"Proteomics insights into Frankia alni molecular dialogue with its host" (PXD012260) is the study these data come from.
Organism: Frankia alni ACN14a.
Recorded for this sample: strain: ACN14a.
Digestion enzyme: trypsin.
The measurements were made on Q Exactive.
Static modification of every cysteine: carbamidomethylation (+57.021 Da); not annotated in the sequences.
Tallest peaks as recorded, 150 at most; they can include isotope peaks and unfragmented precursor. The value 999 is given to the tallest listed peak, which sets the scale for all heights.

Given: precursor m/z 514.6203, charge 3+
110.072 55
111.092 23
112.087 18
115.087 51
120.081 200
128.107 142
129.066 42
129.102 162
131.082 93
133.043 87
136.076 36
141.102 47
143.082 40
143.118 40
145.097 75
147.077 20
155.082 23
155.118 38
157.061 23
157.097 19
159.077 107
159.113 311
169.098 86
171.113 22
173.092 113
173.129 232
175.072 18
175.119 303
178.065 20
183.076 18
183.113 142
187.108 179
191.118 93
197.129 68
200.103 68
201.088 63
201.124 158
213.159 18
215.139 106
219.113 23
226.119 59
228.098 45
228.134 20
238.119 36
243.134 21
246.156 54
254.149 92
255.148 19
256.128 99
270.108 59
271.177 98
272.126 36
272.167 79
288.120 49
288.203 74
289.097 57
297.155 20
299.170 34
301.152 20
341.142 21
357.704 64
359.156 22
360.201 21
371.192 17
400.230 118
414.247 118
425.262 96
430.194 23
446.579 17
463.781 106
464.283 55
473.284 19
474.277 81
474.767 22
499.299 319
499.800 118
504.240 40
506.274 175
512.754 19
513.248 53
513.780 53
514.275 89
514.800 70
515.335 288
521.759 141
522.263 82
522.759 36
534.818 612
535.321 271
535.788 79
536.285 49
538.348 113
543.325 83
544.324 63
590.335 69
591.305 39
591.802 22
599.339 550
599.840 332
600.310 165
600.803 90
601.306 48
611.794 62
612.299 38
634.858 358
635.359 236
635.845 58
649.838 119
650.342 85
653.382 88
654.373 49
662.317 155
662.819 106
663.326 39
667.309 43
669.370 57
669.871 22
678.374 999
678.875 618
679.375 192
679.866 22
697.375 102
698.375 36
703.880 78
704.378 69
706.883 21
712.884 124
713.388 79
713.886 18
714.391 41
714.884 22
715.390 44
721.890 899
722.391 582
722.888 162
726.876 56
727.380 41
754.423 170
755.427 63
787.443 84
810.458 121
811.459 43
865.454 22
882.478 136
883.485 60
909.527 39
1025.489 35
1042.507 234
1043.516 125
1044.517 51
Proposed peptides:
- VSSAEAAVLSARPAGR | high, 99%
Modified residues: none; Monoisotopic mass: 1540.8322 Da; Cleavages seen: 11 of 15; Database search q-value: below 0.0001; From protein: Protein kinase domain-containing protein (FRAAL0245, Q0RU22); Location: 293-308; Residues whose order the peaks leave open: S10-R12, P13-G15
Assigned peaks: 112.087: imm. R-NH3; 115.087: internal AA-CO; 129.066: internal AG; 131.082: internal SA-CO; 143.082: internal AA; 143.118: internal AV-CO; 147.077: internal SS-CO; 157.061: internal SS-H2O; 159.077: internal SA; 159.113: a2; 169.098: b2-H2O; 171.113: internal AV; 173.092: internal AE-CO; 175.072: internal SS; 175.119: y1; 183.076: internal AE-H2O; 187.108: b2; 201.088: internal AE; 213.159: internal VL; 226.119: internal PAG; 256.128: b3-H2O; 270.108: internal SAE-H2O; 272.126: internal AEA; 288.120: internal SAE; 357.704: y7++; 359.156: internal SAEA; 371.192: internal EAAV; 400.230: y4; 414.247: y8++; 463.781: y9++; 464.283: y9++ isotope; 499.299: y10++; 499.800: y10++ isotope; 534.818: y11++; 535.321: y11++ isotope; 590.335: y12-H2O++; 599.339: y12++; 599.840: y12++ isotope; 634.858: y13++; 635.359: y13++ isotope; 669.370: y14-H2O++; 669.871: y14-H2O++ isotope; 678.374: y14++; 678.875: y14++ isotope; 679.375: y14++ 2nd isotope; 697.375: y7-NH3; 698.375: y7-NH3 isotope; 712.884: y15-H2O++; 713.388: y15-H2O++ isotope; 713.886: y15-H2O++ 2nd isotope; 721.890: y15++; 722.391: y15++ isotope; 722.888: y15++ 2nd isotope; 810.458: y8-NH3; 811.459: y8-NH3 isotope; 909.527: y9-NH3
Probable second peptide in the scan: VTAAGVCQTDIHIR/3 at m/z 514.27, with 201.124: b2; 288.203: y2; 425.262: y3; 538.348: y4; 754.423: y6; 882.478: y7; 1042.507: y8